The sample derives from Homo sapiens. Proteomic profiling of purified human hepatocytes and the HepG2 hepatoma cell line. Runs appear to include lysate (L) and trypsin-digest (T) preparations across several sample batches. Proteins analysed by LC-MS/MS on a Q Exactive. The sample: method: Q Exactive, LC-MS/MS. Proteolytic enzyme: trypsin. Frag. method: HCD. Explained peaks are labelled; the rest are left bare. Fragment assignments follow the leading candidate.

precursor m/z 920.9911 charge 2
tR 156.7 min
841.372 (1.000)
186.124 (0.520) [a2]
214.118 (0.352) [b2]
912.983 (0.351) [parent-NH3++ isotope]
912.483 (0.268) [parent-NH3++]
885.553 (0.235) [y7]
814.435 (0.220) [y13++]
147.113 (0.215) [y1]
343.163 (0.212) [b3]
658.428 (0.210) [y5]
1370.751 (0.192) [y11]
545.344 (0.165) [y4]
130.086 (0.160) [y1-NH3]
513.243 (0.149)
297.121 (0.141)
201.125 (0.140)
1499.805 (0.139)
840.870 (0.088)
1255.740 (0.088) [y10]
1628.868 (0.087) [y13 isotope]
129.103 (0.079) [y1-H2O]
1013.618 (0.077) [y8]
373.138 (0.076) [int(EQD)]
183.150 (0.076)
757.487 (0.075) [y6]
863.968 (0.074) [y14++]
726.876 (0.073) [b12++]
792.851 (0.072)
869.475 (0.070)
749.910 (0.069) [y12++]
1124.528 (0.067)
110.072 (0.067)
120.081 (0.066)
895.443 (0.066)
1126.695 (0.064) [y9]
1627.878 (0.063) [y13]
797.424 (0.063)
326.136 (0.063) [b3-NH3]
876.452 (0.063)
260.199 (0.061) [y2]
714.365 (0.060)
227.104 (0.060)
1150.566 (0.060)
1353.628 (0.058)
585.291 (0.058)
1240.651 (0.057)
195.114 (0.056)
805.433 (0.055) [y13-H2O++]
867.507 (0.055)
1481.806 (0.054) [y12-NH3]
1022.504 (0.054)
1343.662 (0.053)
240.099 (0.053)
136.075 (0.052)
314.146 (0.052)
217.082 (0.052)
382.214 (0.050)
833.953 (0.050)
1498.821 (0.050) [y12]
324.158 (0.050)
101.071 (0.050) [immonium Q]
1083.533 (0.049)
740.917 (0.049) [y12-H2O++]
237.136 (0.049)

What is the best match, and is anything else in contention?
NVEQDELQQVIREIK (almost certain)

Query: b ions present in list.
b2, b3 and b12.

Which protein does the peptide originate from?
Protein ITPRID2 (ITPRID2, P28290), residues 1213 to 1227.

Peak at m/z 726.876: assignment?
The signal at m/z 726.876 corresponds to b12++, namely the first 12 residues (NVEQDELQQVIR), charge 2+.